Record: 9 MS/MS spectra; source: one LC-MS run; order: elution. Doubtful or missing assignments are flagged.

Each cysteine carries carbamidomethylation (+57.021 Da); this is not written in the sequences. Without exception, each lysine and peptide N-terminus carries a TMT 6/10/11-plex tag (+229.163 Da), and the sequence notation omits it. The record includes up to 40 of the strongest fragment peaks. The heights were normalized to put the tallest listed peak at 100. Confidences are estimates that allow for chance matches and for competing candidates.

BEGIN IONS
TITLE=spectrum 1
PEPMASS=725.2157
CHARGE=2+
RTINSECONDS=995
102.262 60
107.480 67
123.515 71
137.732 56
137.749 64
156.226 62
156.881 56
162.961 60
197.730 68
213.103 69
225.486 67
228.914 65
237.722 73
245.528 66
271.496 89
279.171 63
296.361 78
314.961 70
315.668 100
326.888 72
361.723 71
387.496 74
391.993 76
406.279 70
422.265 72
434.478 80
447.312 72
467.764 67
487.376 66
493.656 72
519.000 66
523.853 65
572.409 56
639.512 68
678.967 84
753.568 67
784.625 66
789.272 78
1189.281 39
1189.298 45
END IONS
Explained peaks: no assignments
Match: no confident match

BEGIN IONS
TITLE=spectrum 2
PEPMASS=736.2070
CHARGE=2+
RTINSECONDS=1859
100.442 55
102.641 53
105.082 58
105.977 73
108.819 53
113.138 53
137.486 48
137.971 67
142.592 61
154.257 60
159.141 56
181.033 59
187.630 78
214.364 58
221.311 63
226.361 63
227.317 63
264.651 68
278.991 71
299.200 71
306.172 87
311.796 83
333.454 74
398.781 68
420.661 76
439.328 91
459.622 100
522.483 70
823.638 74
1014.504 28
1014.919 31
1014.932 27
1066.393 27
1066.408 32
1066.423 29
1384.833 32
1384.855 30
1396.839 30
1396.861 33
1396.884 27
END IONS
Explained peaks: no assignments
Match: not identified

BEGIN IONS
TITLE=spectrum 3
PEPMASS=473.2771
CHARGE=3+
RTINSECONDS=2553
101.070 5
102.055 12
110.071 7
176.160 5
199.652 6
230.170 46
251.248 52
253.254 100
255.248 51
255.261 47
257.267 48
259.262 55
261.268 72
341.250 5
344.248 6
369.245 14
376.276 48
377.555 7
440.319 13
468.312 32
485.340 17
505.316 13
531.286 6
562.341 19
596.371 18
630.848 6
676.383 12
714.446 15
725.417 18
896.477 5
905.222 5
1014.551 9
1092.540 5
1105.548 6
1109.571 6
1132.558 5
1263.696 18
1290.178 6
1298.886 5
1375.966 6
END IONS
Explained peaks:
  376.276 y1+ +K
  505.316 y2+ +E
  562.341 y3+ +G
  676.383 y4+ +N
  485.340 b2+ +RV
  1014.551 y7-H2O+
  468.312 b2-NH3+
  596.371 b3-NH3+
  725.417 b4-NH3+
  896.477 b6-NH3+
  101.070 imm(Q)
  102.055 imm(E)
  230.170 cleaved tag
Match: RVQENGEK
Match confidence: highly likely
Mass error: +0.3 ppm

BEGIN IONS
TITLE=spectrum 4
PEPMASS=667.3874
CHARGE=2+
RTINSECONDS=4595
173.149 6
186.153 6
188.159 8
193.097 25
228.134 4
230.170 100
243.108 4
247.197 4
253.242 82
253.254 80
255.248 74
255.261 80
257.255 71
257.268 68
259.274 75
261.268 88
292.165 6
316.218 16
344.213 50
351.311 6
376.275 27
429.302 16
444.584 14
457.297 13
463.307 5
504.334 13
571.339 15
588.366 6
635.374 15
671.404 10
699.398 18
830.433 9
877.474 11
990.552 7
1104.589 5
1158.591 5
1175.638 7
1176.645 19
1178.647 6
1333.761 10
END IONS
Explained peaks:
  376.275 y1+ +K
  504.334 y2+ +Q
  635.374 y3+ +M
  877.474 y5+ +NQ
  990.552 y6+ +I
  344.213 b1+ +N
  457.297 b2+ +I
  571.339 b3+ +N
  699.398 b4+ +Q
  830.433 b5+ +M
  316.218 a1+
  429.302 a2+
  671.404 a4+
  1333.761 p+
  230.170 cleaved tag
Match: NINQMQK
Match confidence: highly likely
Mass error: +1.0 ppm

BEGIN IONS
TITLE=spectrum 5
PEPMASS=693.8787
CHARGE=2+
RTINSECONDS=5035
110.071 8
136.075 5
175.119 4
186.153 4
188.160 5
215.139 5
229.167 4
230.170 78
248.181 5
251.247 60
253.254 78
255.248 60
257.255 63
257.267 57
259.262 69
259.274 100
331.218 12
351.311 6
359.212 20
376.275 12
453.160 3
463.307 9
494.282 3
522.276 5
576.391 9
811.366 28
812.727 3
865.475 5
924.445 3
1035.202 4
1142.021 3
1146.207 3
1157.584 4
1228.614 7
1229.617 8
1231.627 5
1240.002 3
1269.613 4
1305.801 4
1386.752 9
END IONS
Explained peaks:
  376.275 y1+ +K
  463.307 y2+ +S
  576.391 y3+ +L
  865.475 y6+ +SSD
  359.212 b1+ +E
  522.276 b2+ +Y
  811.366 b5+ +SSD
  924.445 b6+ +L
  331.218 a1+
  494.282 a2+
  1386.752 p+
  136.075 imm(Y)
  230.170 cleaved tag
Match: EYSSDLSK
Match confidence: more likely than not

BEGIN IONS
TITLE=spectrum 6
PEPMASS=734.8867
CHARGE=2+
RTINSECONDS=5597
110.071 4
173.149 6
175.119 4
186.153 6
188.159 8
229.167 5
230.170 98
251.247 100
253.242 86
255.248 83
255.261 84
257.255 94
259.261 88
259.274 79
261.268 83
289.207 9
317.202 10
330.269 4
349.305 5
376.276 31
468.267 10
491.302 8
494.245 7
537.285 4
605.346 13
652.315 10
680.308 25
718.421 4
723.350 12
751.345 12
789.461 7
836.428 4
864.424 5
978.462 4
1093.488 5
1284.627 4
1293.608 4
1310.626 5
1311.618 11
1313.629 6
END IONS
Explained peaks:
  376.276 y1+ +K
  491.302 y2+ +D
  605.346 y3+ +N
  718.421 y4+ +I
  317.202 b1+ +S
  751.345 b5+
  864.424 b6+ +I
  978.462 b7+ +N
  1093.488 b8+ +D
  289.207 a1+
  723.350 a5+
  836.428 a6+
  230.170 cleaved tag
Match: SAM[Oxidation]SEINDK
Match confidence: about even

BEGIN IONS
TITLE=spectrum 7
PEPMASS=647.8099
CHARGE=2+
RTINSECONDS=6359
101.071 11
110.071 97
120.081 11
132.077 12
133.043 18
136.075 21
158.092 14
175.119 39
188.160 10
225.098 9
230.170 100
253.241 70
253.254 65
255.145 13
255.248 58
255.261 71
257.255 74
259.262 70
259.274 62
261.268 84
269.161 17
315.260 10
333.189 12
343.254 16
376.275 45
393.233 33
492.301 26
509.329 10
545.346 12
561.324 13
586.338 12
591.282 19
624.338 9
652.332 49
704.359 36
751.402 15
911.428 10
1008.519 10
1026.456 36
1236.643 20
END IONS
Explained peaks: no assignments
Match: not identified

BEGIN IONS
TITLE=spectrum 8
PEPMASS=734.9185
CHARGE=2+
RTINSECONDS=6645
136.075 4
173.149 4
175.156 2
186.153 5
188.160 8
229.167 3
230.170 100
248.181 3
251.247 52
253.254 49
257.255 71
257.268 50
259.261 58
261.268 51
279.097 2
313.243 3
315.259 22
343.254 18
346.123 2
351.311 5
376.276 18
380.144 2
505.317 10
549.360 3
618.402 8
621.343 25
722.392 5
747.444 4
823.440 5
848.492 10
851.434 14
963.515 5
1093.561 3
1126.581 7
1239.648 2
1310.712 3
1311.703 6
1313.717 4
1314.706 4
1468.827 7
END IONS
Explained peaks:
  376.276 y1+ +K
  505.317 y2+ +E
  618.402 y3+ +L
  747.444 y4+ +E
  848.492 y5+ +T
  963.515 y6+ +D
  1126.581 y7+ +Y
  343.254 b1+ +I
  621.343 b3+ +YD
  722.392 b4+ +T
  851.434 b5+ +E
  1093.561 b7+ +LE
  315.259 a1+
  823.440 a5+
  1468.827 p+
  346.123 int DTE
  380.144 int YDT
  136.075 imm(Y)
  230.170 cleaved tag
Match: IYDTELEK
Match confidence: almost certain
Mass error: -0.1 ppm

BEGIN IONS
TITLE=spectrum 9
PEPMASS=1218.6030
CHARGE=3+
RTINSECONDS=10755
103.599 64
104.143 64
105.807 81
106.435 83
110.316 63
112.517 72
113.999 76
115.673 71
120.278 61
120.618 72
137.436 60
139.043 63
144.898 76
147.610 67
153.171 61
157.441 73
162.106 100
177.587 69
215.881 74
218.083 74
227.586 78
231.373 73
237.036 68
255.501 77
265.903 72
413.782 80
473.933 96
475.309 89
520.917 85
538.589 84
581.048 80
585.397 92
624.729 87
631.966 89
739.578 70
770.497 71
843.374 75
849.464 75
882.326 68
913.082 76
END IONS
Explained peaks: no assignments
Match: unidentified

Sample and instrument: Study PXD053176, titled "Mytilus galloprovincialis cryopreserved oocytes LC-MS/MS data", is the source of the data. Biological source: Mytilus galloprovincialis. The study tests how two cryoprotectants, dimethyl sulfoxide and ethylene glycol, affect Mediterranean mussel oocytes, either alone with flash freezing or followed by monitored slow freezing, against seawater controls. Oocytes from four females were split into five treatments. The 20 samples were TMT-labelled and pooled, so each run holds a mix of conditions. Conditions of this sample: material: oocytes; multiplexed conditions: seawater control, DMSO 1.5 M, ethylene glycol 1.5 M, each cryoprotectant with flash freezing or monitored slow freezing; fraction: 3. Protease for the digest: trypsin. Instrument: LTQ Orbitrap Elite.